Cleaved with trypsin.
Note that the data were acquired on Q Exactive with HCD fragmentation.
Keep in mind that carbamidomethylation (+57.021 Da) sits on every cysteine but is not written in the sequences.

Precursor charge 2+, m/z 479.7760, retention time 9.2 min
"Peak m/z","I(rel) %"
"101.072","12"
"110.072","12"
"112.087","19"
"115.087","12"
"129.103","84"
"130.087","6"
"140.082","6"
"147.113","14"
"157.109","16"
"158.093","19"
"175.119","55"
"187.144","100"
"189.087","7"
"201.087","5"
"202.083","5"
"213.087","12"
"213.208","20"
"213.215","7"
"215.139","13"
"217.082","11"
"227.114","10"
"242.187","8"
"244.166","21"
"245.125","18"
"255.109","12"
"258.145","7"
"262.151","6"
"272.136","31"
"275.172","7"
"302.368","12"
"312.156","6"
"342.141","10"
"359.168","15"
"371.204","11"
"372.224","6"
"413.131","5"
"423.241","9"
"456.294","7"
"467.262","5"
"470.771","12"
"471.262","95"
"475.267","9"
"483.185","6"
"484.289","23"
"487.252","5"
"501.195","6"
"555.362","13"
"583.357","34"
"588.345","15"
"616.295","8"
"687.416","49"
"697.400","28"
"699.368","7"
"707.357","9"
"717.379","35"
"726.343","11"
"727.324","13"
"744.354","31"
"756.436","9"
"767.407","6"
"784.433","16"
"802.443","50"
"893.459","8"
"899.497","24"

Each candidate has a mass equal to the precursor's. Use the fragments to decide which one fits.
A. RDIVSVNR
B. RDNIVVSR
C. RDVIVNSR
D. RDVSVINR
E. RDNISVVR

It is C, RDVIVNSR.

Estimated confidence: firm
Annotated peaks: y1 at 175.119; y2 at 262.151; y4 at 475.267; y5 at 588.345; y6 at 687.416; y7 at 802.443; b2 at 272.136; b3 at 371.204; b4 at 484.289; b5 at 583.357; b6 at 697.400; b7 at 784.433; y1-H2O at 157.109; y1-NH3 at 158.093; y2-NH3 at 245.125; y3-NH3 at 359.168; b2-NH3 at 255.109; b4-NH3 at 467.262; b7-NH3 at 767.407; a4 at 456.294; a5 at 555.362; a7 at 756.436; prec-H2O^2+ at 470.771; prec-NH3^2+ at 471.262; NS internal at 202.083; immonium R-NH3 at 112.087